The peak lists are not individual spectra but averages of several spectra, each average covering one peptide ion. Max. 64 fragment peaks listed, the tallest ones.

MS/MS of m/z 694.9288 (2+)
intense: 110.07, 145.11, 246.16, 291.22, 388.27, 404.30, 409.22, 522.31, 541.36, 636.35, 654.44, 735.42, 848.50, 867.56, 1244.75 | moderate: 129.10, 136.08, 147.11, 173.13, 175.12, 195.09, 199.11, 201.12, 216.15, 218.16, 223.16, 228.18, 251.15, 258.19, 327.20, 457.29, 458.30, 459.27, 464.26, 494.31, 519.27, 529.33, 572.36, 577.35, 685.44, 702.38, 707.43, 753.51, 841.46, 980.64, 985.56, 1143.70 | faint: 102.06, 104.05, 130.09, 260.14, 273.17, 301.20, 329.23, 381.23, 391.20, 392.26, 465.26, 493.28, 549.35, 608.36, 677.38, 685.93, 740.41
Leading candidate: [iTRAQ4plex]-TYINVIHIK[iTRAQ4plex] (0.99)
Elemental formula: C60[13C]6H109N15[15N]2O15
Annotation:
imm H	110.07
imm Y	136.08
tag ion	145.11
a1	218.16
int. IH-CO	223.16
b1	246.16
int. IH	251.15
y1	291.22
int. INV	327.20
a2	381.23
int. YIN	391.20
y2	404.30
b2	409.22
int. NVIH	464.26
int. NVIH isotope	465.26
b7^2	493.28
a3	494.31
b3	522.31
y3	541.36
y8^2	572.36
a4	608.36
b4	636.35
y4	654.44
p-H2O^2	685.93
a5	707.43
b5	735.42
y5	753.51
b6	848.50
y6	867.56
y7	980.64
b7	985.56
y8	1143.70

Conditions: The analysed material came from Plasmodium falciparum. The technique used to fragment the peptides was HCD.